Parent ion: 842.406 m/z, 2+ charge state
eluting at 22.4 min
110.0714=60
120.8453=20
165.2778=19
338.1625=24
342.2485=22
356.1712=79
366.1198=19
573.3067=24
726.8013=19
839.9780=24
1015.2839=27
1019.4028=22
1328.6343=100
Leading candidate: AFHPDDSIIDVQGNR (confidence 60%)
Fragment ions:
110.0714=60 "imm. H"
120.8453=20 "?"
165.2778=19 "?"
338.1625=24 "b3-H2O"
342.2485=22 "?"
356.1712=79 "b3"
366.1198=19 "?"
573.3067=24 "y5"
726.8013=19 "?"
839.9780=24 "?"
1015.2839=27 "?"
1019.4028=22 "?"
1328.6343=100 "y12"

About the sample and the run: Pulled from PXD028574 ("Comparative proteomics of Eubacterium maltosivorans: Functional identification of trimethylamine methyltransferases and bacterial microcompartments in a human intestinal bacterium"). The sample was taken from Eubacterium maltosivorans. Eubacterium maltosivorans, a human gut bacterium, was grown on different quaternary amines (carnitine, choline, betaine) and a further condition to identify proteins such as trimethylamine methyltransferases and bacterial microcompartment proteins involved in their degradation. Each condition was done in two biological replicates and analysed by shotgun proteomics. The sample: material: cells; medium: basal medium with 2.5 g/L peptone and 2.5 g/L yeast extract; treatment: betaine; dose: 20 mM; time: late exponential phase. Digested with trypsin. Fragmentation was carried out by HCD, with Orbitrap Exploris 480 as the instrument.